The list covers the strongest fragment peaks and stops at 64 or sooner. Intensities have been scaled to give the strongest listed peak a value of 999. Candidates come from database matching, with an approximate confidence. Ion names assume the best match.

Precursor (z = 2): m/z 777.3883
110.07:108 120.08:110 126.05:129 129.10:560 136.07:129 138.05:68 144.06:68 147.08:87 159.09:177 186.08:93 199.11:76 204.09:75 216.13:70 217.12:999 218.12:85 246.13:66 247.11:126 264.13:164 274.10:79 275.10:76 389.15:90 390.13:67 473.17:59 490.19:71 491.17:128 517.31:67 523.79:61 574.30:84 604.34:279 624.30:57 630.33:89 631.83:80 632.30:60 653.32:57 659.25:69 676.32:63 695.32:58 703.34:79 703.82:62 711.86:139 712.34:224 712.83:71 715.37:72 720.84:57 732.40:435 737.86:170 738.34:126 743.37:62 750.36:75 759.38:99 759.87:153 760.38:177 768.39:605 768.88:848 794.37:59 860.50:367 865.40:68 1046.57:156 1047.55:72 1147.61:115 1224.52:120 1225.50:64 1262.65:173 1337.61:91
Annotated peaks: 517.31 (y4), 604.34 (y5 +S), 732.40 (y6 +Q), 860.50 (y7 +K), 1046.57 (y8 +W), 523.79 (y8^2), 1147.61 (y9 +T), 574.30 (y9^2), 1262.65 (y10 +D), 631.83 (y10^2), 715.37 (y6-NH3), 275.10 (b2-NH3), 389.15 (b3-H2O), 390.13 (b3-NH3), 490.19 (b4-H2O), 491.17 (b4-NH3), 703.34 (b11-NH3^2), 264.13 (a2), 768.39 (parent-H2O^2), 768.88 (parent-NH3^2), 136.07 (imm Y), 159.09 (imm W), 1047.55 (y8+i)
Rank 1: QYDTWKQSTQRL
Match confidence: 99%
Next best: n/a
Chemical formula: C68H104N20O22
Calculated mass: 1552.7634 Da
Share of listed intensity explained: 46%
Species: Homo sapiens
Measured neutral mass: 1552.762 Da
Order taken from the database: Q1-Y2, T9-L12

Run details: Material from Homo sapiens was analysed. Sample conditions: material: blood serum; clinical group: healthy; extract: endogenous peptides (below 10 kDa ultrafiltrate, C18 desalted). Undigested sample; no protease applied. Note that the instrument was Q Exactive HF.